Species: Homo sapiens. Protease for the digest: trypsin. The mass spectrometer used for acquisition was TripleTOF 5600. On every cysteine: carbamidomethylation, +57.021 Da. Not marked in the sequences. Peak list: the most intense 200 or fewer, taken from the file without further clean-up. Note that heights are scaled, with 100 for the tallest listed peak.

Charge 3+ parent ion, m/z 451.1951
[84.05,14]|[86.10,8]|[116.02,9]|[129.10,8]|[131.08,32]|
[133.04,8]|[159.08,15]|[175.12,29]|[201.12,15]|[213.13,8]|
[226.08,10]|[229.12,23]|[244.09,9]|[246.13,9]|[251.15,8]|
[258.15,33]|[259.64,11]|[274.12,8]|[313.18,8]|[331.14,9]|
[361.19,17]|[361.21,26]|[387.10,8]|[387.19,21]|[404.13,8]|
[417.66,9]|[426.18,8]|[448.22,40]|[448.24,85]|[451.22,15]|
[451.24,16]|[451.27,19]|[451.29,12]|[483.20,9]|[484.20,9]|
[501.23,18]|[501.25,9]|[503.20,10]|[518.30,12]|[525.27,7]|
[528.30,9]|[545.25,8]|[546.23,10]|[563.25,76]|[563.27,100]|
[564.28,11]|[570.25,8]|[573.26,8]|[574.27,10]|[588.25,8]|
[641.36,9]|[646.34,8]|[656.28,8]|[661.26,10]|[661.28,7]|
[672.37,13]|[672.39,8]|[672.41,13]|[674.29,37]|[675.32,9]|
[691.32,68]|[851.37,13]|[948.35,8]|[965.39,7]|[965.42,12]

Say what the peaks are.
{"175.12": "y(1)+ +R", "361.21": "y(2)+ +W", "448.24": "y(3)+ +S", "563.27": "y(4)+ +D", "691.32": "y(5)+ +Q", "426.18": "y(6)++ +C", "965.39": "y(7)+ +N", "483.20": "y(7)++", "159.08": "b(2)+ +SA", "258.15": "b(3)+ +V", "387.19": "b(4)+ +E", "501.23": "b(5)+ +N", "661.26": "b(6)+ +C", "545.25": "y(4)-H2O+", "546.23": "y(4)-NH3+", "674.29": "y(5)-NH3+", "417.66": "y(6)-NH3++", "948.35": "y(7)-NH3+", "588.25": "y(9)-H2O++", "484.20": "b(5)-NH3+", "131.08": "a(2)+", "201.12": "internal-VE-CO", "229.12": "internal-VE", "246.13": "internal-SW-CO", "274.12": "internal-SW", "404.13": "internal-ENC", "133.04": "imm C(cam)"}

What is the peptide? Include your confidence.
SAVENCQDSWR
Conf.: near certain

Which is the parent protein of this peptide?
6-phosphogluconate dehydrogenase, decarboxylating (PGD, P52209), residues 397 to 407.

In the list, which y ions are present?
y1, y2, y3, y4, y5, y6 and y7.

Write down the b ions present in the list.
b2, b3, b4, b5 and b6.

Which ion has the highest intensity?
The peak at m/z 563.27 is the ion y(4)+, which here means the last 4 residues (DSWR), charge 1+.